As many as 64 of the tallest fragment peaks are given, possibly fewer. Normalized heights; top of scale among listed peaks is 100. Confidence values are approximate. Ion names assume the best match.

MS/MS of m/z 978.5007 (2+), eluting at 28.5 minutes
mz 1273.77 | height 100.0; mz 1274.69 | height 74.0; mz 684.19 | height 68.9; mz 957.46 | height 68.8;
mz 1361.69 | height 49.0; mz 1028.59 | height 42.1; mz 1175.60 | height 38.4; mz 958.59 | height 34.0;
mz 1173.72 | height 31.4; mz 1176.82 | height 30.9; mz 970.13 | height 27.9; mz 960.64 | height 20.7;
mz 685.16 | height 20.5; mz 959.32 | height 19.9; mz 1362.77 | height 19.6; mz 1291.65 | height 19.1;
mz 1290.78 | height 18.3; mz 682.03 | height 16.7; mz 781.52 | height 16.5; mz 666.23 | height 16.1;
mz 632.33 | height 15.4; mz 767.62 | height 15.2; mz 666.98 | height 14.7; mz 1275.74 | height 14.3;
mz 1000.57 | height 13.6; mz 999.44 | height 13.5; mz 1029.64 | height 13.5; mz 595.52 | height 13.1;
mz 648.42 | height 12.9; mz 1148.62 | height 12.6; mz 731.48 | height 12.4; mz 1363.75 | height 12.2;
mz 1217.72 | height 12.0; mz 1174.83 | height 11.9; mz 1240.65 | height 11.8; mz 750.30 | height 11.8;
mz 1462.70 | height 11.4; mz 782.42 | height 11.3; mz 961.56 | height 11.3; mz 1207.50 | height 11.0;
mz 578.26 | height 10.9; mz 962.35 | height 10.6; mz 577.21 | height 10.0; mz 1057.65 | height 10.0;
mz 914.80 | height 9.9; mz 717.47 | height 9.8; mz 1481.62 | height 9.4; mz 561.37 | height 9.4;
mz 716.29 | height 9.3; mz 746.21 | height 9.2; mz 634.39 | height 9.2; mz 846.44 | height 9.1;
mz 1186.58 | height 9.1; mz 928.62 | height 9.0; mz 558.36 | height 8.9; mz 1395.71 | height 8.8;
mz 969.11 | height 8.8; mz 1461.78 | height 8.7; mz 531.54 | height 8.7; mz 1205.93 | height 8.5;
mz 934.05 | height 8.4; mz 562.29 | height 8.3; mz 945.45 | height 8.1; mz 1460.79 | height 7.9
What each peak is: y4 at 561.37; b5-18 at 577.21; b5-17 at 578.26; y5 at 632.33; b6-18 at 648.42; b6 at 666.23; y6 at 731.48; b7 at 781.52; y8 at 957.46; y8 iso1 at 958.59; b9 at 999.44; y9 at 1028.59; y9 iso1 at 1029.64; y10 at 1175.60; b11-18 at 1207.50; y11 at 1290.78; y12 at 1361.69; y12 iso1 at 1362.77; b13 at 1395.71; y13 at 1460.79; y13 iso1 at 1461.78
Call: EKTHVADFAPEVAWVTR
Confidence in the match: confident
Formula: C89H134N24O26; Theoretical neutral mass: 1954.9901 Da; Precursor error: -1.7 ppm; Backbone bonds with an ion: 9 of 16; From protein: Bifunctional glutamate/proline--tRNA ligase (EPRS1, P07814); Organism: Homo sapiens; Stretches of unproven order: E1-H4, P10-E11, W14-R17

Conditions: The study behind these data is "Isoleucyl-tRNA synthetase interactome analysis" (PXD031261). The biological material was derived from Homo sapiens. Experimental condition: strain: HEK293T; material: cells (anti-Flag affinity purification eluate); treatment: bait: Flag-tagged IARS1 construct; extract: anti-Flag immunoprecipitation, in-gel trypsin digest. The peptides come from proteins digested with trypsin. Spectra from Orbitrap Fusion Lumos. MS2 resolution: low (0.5 m/z tolerance).